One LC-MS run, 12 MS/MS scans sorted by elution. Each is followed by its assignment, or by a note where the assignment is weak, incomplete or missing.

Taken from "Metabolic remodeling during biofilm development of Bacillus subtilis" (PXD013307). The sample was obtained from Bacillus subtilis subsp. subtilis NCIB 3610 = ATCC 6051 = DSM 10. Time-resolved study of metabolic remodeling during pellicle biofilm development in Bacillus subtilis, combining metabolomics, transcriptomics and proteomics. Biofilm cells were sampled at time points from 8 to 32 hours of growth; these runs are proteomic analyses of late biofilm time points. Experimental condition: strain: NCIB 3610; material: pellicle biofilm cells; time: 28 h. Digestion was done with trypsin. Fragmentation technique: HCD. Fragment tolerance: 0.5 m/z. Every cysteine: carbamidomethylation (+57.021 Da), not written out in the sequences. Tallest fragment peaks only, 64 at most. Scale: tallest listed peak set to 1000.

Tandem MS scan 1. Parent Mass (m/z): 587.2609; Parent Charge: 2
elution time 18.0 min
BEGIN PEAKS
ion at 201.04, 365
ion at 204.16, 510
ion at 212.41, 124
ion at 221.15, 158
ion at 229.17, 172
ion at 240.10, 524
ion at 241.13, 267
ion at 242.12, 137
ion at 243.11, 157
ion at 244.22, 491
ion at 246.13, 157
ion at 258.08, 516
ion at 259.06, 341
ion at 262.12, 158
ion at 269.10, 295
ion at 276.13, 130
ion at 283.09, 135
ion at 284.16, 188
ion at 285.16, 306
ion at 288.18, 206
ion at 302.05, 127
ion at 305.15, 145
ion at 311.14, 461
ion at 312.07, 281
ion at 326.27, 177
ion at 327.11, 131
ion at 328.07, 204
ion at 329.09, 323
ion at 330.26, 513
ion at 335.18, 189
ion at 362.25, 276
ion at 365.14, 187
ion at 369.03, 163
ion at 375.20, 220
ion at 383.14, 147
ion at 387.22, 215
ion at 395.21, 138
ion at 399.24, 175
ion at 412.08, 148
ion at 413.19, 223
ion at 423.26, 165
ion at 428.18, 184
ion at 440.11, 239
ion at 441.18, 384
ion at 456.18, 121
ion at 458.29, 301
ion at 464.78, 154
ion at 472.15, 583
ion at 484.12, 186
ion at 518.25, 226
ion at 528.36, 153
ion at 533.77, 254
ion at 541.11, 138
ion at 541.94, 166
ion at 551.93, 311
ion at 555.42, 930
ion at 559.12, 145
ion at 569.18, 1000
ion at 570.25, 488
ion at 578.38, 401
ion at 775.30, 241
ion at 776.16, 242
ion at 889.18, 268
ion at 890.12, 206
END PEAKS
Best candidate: HM[Oxidation]NPCGVGTGK (firm)
Error: +0.5 ppm | Bonds covered: 6 of 10 | Protein match: Bifunctional purine biosynthesis protein PurH (purH, P12048)
Peak annotations:
- y2, 204.16
- b2, 285.16
- y3-NH3, 288.18
- y3, 305.15
- y4, 362.25
- b3, 399.24
- y6, 518.25
- precursor-H2O++, 578.38
- y8, 775.30

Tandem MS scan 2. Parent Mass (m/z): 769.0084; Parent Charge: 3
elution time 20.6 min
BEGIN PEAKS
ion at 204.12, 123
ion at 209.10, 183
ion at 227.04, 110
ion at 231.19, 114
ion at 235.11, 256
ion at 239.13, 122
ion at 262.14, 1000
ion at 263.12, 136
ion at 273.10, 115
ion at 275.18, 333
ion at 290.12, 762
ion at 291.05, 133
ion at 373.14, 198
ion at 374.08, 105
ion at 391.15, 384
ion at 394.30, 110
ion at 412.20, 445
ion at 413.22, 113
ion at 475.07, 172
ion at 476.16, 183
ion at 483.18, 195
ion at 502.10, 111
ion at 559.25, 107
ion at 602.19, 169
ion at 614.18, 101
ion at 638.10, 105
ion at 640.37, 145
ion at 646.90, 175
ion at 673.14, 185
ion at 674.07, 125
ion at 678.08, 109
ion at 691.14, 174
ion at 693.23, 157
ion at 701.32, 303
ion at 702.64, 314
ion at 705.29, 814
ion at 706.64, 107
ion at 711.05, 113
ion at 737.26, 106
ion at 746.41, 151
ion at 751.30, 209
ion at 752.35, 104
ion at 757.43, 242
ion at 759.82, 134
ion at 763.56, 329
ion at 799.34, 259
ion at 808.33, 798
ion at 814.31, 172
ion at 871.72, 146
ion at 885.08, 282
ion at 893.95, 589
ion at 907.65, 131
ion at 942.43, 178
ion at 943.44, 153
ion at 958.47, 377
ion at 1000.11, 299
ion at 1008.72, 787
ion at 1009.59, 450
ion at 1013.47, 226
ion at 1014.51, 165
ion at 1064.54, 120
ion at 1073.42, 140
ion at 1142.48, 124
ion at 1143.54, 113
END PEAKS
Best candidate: CETEGNPHTHEAGALSMAHAGK (firm)
Error: +1.0 ppm | Bonds covered: 17 of 21 | Protein match: Peptidyl-prolyl cis-trans isomerase B (ppiB, P35137)
Peak annotations:
- y2, 204.12
- a2, 262.14
- y3, 275.18
- b2, 290.12
- b3-H2O, 373.14
- b3, 391.15
- y4, 412.20
- y4 M+1, 413.22
- y5, 483.18
- b4-H2O, 502.10
- y6, 614.18
- y13++, 640.37
- b11++, 646.90
- b6 or y14++, 691.14
- y7, 701.32
- b13++, 711.05
- b14-H2O++, 737.26
- b14++, 746.41
- y15++, 759.82
- y16++, 808.33
- y8, 814.31
- y10, 942.43
- y20++, 1008.72
- y11, 1013.47
- y11 M+1, 1014.51
- y21++, 1073.42
- y12, 1142.48
- y12 M+1, 1143.54

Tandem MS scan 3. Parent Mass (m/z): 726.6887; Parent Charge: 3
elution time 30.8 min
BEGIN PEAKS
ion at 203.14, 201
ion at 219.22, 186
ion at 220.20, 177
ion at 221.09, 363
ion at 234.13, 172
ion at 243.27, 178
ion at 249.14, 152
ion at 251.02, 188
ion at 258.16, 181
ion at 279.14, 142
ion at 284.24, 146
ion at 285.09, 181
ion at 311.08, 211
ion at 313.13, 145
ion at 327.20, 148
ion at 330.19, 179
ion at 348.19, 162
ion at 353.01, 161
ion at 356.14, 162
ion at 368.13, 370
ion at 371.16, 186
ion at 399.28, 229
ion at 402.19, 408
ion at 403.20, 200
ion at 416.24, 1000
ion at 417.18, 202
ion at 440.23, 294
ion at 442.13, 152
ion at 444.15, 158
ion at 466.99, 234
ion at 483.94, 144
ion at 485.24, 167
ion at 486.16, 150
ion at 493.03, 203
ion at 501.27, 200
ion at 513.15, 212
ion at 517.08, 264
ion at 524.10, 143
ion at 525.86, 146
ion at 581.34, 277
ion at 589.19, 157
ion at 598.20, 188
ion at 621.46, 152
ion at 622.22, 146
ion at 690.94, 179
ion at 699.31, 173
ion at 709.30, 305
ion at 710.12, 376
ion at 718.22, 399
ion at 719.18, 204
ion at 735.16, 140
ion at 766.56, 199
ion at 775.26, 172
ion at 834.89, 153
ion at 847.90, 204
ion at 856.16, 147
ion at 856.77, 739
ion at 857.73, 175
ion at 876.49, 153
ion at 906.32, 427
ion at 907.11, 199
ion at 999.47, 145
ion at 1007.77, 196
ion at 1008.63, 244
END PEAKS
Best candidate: YGFVYVNRDEESTSDLKR (firm)
Error: +2.5 ppm | Bonds covered: 5 of 17 | Protein match: Aryl-phospho-beta-D-glucosidase BglC (bglC, P42403)
Peak annotations:
- b2, 221.09
- b3, 368.13
- y3, 416.24
- y3 M+1, 417.18
- y14++, 856.77
- y15++, 906.32
- b8, 999.47

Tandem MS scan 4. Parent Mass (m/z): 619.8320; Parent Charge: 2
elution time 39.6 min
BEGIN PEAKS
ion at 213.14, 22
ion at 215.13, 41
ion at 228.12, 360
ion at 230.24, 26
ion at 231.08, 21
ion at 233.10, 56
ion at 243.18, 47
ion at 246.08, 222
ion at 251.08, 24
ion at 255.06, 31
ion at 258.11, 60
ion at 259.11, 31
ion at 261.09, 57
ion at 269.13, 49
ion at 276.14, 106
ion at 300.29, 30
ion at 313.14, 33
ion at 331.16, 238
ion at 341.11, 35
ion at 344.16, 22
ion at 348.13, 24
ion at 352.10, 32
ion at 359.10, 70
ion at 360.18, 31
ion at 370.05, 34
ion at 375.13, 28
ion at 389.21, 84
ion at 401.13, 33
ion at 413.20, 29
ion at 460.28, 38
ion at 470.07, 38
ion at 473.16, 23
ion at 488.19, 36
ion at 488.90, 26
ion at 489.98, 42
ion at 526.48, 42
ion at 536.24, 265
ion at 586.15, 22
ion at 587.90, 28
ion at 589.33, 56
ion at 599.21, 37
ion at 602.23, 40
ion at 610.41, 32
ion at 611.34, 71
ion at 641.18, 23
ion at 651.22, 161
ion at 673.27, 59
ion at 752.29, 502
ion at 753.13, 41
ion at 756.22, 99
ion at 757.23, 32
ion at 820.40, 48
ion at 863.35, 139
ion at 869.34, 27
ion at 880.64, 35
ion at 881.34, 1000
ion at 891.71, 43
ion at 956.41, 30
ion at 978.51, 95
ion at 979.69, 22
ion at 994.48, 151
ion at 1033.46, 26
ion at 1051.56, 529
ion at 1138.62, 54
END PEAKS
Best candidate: MESAFSLLGKR (good)
Error: +0.4 ppm | Bonds covered: 5 of 10 | Protein match: HTH-type transcriptional regulator YodB (yodB, O34844)
Peak annotations:
- a2, 233.10
- b2, 261.09
- b3, 348.13
- b4-H2O, 401.13
- y4, 473.16
- y6, 673.27
- y7, 820.40
- y9, 978.51
- y9 M+1, 979.69

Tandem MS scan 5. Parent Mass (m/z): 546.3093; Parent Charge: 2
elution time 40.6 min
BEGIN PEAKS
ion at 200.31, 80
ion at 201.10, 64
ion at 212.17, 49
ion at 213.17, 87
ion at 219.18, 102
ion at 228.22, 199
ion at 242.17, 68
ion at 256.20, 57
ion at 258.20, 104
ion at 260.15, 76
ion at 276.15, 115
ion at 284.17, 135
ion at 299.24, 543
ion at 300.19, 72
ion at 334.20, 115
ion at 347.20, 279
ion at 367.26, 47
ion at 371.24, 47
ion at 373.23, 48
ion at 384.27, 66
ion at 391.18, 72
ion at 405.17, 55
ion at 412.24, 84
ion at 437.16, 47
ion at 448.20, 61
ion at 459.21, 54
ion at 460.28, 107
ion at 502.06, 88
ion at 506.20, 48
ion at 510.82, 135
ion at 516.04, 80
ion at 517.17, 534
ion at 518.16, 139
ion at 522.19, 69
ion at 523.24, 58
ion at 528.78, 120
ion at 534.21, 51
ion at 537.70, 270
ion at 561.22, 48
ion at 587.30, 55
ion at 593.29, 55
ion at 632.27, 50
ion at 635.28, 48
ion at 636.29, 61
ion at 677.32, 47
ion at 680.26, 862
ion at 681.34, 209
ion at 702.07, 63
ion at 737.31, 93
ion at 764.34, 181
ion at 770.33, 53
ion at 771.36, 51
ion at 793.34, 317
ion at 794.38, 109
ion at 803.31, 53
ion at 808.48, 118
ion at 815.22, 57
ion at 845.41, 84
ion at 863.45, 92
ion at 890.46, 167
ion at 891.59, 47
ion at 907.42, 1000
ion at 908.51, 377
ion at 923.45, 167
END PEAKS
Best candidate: AINLYGLAEK (firm)
Error: +1.6 ppm | Bonds covered: 8 of 9 | Protein match: Regulatory protein RapK (rapK, O34930)
Peak annotations:
- y2-H2O, 258.20
- y2, 276.15
- b3, 299.24
- y3, 347.20
- a4, 384.27
- b4, 412.24
- y4, 460.28
- y9++, 510.82
- y5, 517.17
- y5 M+1, 518.16
- b6, 632.27
- y6, 680.26
- y6 M+1, 681.34
- y7, 793.34
- y7 M+1, 794.38
- y8-NH3, 890.46
- y8-NH3 M+1, 891.59
- y8, 907.42
- y8 M+1, 908.51

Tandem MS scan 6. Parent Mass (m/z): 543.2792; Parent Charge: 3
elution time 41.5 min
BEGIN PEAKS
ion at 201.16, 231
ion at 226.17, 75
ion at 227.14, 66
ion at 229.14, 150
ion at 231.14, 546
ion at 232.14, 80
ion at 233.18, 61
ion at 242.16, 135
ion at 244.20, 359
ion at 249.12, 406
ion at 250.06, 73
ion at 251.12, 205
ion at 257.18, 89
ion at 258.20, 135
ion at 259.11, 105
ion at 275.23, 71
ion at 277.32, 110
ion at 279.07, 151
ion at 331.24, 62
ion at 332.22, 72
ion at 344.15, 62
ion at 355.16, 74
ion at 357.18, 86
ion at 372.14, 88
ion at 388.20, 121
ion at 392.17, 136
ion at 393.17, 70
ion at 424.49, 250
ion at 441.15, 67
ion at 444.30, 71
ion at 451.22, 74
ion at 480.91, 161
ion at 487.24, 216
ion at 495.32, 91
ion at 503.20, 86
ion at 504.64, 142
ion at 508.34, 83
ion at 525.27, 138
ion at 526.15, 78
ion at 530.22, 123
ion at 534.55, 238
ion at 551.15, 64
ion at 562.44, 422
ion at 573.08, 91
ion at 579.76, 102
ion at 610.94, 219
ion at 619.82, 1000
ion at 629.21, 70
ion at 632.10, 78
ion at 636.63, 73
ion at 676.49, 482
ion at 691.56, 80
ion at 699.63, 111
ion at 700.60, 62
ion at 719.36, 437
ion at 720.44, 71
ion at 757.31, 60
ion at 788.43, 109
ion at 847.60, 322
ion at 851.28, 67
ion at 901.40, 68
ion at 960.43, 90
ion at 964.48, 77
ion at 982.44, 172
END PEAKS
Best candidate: EFLDYLKSEDIQK (firm)
Error: +1.0 ppm | Bonds covered: 9 of 12 | Protein match: Phosphate-binding protein PstS (pstS, P46338)
Peak annotations:
- a2, 249.12
- y2-H2O, 257.18
- y2-NH3, 258.20
- y2, 275.23
- b2 or y7-H2O+++, 277.32
- b3-H2O, 372.14
- y3, 388.20
- y7++, 424.49
- y8++, 480.91
- b4-H2O, 487.24
- y4, 503.20
- y9++, 562.44
- y10-H2O++, 610.94
- y10++, 619.82
- y11++, 676.49
- y6, 719.36
- y6 M+1, 720.44
- y7, 847.60
- y8, 960.43

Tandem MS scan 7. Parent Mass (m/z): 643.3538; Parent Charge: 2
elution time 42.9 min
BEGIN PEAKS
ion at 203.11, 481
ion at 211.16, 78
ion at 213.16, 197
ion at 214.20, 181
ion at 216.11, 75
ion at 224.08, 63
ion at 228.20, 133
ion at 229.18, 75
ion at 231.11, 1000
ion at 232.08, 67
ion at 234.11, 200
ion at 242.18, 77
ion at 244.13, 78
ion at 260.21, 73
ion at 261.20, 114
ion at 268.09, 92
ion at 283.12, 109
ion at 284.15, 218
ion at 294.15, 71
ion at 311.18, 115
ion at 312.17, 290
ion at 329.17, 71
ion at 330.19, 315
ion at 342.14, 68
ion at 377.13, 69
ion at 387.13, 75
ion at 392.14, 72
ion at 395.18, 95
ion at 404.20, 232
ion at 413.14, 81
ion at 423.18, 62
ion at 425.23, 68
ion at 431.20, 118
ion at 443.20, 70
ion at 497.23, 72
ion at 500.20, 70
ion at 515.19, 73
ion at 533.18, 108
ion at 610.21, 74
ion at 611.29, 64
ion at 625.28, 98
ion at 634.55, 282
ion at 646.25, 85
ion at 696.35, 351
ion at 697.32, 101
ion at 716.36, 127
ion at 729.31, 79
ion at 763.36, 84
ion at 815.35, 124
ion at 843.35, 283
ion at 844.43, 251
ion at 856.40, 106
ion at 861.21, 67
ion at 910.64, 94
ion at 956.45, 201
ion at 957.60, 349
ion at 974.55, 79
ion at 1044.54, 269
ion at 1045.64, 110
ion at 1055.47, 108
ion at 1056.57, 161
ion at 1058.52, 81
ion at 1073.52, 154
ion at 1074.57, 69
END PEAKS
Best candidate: LNNEVDDLLIK (good)
Error: +0.4 ppm | Bonds covered: 5 of 10 | Protein match: DNA topoisomerase (repN, S5DPT5)
Peak annotations:
- b2-NH3, 211.16
- b2, 228.20
- y2-H2O, 242.18
- y2, 260.21
- b3, 342.14
- a4, 443.20
- precursor-H2O++, 634.55
- y6, 716.36
- y7, 815.35
- y9, 1058.52

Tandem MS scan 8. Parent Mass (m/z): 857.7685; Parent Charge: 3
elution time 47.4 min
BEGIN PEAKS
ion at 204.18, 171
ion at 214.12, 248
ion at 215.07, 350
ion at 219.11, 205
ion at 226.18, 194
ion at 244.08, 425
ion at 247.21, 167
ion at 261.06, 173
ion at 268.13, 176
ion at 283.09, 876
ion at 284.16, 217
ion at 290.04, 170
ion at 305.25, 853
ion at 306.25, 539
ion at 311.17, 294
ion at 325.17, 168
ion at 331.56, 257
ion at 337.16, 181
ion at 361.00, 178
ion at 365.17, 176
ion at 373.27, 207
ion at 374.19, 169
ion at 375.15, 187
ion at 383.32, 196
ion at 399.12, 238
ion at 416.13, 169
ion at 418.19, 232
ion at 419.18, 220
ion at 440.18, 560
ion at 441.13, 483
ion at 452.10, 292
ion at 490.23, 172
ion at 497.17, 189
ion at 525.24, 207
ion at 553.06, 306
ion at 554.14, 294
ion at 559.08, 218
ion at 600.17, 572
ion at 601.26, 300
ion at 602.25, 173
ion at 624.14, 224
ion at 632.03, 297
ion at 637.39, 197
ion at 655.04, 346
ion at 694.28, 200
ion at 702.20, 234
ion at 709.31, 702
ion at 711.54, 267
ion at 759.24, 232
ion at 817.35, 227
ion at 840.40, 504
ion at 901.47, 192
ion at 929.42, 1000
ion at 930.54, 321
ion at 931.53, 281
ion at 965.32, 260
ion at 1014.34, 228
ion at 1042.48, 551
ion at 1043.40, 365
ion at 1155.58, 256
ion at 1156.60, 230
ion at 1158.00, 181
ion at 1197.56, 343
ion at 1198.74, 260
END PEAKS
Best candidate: AGVHSGDSFAILPGPSITSGLQQGM[Oxidation]K (good)
Error: +1.5 ppm | Bonds covered: 8 of 25 | Protein match: Carbamoyl phosphate synthase arginine-specific large chain (carB, P18185)
Peak annotations:
- a4, 337.16
- b4, 365.17
- b5, 452.10
- b7, 624.14
- y12++, 632.03
- y14++, 709.31
- b9-H2O, 840.40
- b10, 929.42
- b10 M+1, 930.54
- y9, 965.32
- b11, 1042.48
- b11 M+1, 1043.40
- b12, 1155.58
- b12 M+1, 1156.60

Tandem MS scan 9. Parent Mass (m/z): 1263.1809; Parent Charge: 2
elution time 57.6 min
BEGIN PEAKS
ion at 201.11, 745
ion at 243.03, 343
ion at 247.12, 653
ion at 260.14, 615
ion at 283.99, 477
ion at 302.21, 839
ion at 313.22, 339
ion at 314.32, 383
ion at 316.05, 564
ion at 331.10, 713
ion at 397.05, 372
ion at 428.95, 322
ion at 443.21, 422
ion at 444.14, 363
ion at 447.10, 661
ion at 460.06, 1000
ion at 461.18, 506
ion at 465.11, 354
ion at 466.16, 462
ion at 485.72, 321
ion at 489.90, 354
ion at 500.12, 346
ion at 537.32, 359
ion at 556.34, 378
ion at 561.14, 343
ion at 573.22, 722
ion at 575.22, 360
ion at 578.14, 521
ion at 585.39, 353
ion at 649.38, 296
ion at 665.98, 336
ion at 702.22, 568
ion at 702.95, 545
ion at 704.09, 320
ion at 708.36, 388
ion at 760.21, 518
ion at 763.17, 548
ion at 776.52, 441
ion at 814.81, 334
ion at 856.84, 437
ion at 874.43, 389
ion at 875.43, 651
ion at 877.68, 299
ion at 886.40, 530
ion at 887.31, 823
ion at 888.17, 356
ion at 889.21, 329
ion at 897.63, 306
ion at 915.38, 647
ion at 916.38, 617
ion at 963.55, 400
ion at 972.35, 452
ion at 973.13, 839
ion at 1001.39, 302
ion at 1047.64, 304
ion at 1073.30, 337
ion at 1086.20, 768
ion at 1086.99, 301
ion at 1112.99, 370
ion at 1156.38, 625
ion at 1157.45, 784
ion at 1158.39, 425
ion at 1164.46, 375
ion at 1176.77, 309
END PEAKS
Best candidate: TVTYIEAHGIASPLADAIEIEALK (firm)
Error: +1.9 ppm | Bonds covered: 15 of 23 | Protein match: Polyketide synthase PksR (pksR, O31784)
Peak annotations:
- b2, 201.11
- y2, 260.14
- b3-H2O, 283.99
- b3, 302.21
- y3, 331.10
- b4-H2O, 447.10
- y4, 460.06
- b4, 465.11
- y5, 573.22
- b5, 578.14
- y6, 702.22
- y17++, 874.43
- y8, 886.40
- b8, 915.38
- b9, 972.35
- y9, 1001.39
- b11, 1156.38

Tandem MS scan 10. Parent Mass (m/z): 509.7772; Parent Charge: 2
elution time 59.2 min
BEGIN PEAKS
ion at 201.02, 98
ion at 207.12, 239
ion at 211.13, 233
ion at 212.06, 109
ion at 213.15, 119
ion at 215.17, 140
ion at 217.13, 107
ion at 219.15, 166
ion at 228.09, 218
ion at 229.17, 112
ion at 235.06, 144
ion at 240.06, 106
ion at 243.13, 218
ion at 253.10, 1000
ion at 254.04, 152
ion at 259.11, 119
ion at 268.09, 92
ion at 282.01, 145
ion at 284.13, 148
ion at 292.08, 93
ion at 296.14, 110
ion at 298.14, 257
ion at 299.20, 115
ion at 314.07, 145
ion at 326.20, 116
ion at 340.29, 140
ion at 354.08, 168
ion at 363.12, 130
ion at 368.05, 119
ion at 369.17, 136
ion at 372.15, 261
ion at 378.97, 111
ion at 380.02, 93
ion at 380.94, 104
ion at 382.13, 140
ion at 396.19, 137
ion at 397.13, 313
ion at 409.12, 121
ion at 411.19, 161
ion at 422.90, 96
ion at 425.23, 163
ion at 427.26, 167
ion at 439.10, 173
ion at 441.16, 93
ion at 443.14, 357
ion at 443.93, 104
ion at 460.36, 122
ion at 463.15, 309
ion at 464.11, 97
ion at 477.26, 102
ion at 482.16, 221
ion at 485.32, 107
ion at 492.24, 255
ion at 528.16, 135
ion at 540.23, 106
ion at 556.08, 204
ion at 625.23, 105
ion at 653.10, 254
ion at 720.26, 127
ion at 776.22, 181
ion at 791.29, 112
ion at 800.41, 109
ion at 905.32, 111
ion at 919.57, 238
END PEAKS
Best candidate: ALEELPISF (tentative); ALEELPLSF (tentative)
The sequence fits with Ile and with Leu.
Peak annotations (first sequence):
- y2-H2O, 235.06
- y2, 253.10
- b3-H2O, 296.14
- b3, 314.07
- b4, 443.14
- y4, 463.15
- y4 M+1, 464.11
- b5, 556.08

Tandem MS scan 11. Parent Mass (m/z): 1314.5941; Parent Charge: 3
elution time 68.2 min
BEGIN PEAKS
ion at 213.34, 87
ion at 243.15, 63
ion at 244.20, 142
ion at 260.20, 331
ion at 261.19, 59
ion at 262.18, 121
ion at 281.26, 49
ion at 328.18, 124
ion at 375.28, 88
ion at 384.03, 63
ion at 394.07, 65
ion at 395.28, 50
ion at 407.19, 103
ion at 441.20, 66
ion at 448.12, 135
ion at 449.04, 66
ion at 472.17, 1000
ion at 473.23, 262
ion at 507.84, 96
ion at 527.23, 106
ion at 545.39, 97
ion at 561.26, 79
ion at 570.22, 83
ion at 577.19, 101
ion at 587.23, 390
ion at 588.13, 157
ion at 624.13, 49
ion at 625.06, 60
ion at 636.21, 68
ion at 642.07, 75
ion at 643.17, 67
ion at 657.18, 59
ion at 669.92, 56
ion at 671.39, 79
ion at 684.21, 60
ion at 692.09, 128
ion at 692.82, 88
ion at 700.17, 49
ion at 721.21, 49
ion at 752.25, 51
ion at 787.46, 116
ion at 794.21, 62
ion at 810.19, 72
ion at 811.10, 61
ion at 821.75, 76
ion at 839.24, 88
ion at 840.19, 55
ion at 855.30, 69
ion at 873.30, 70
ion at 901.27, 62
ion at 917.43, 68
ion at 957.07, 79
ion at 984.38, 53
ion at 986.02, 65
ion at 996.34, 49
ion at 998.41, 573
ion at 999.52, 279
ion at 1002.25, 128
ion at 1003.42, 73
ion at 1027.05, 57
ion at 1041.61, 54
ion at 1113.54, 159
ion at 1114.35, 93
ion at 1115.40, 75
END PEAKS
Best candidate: M[Oxidation]NWEDFYGPNLGYALELYDQYTQDPNSIDPDLK picked at isotope +1 (good); M[Oxidation]NWEDFYGPNLGYALELYDQYTQDPDSIDPDLK (speculative)
The evidence is split between these peptides.
Bonds covered: 13 of 32
Peak annotations (first sequence):
- y2-NH3, 243.15
- y2, 260.20
- b2, 262.18
- y3, 375.28
- b3, 448.12
- y4, 472.17
- y4 M+1, 473.23
- y5-NH3, 570.22
- b4, 577.19
- y5, 587.23
- y5 M+1, 588.13
- b5, 692.09
- y7, 787.46
- b6, 839.24
- b6 M+1, 840.19
- b7-H2O, 984.38
- y9, 998.41
- y9 M+1, 999.52
- b7, 1002.25
- b7 M+1, 1003.42
- y10, 1113.54
- y10 M+1, 1114.35

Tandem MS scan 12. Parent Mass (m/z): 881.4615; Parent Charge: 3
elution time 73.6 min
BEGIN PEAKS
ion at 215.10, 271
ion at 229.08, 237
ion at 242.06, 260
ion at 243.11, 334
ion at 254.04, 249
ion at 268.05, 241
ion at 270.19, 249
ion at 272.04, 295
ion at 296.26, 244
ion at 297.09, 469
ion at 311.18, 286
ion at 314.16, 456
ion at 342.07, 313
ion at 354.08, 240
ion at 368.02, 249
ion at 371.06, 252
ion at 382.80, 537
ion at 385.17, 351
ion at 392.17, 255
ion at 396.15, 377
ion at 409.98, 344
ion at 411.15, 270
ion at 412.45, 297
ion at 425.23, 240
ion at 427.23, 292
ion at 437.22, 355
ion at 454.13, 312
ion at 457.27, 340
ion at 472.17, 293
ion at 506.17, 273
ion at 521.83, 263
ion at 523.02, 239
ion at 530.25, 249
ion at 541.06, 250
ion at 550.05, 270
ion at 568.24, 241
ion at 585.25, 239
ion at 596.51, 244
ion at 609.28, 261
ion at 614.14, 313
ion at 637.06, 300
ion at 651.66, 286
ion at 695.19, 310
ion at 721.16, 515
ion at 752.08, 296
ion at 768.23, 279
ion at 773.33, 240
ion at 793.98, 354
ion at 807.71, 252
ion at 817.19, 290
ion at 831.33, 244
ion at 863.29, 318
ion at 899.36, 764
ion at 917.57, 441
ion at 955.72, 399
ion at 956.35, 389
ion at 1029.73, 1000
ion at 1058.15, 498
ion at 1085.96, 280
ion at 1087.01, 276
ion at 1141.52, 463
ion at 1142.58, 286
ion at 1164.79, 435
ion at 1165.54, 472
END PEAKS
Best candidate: ANQGTLFLDEIGEISHSMQVALLR (good)
Error: +3.5 ppm | Bonds covered: 9 of 23 | Protein match: Acetoin dehydrogenase operon transcriptional activator AcoR (acoR, O31551)
Peak annotations:
- y2-H2O, 270.19
- b3, 314.16
- b4-NH3, 354.08
- b4, 371.06
- b5 or y4, 472.17
- b6-NH3, 568.24
- b6, 585.25
- b13++, 695.19
- y13++, 721.16
- b16++, 863.29
- y16++, 899.36
- y8, 917.57
- y17++, 956.35
- y18++, 1029.73
- b20++ or y19++, 1085.96
- y10, 1141.52
- y10 M+1, 1142.58
- y21++, 1165.54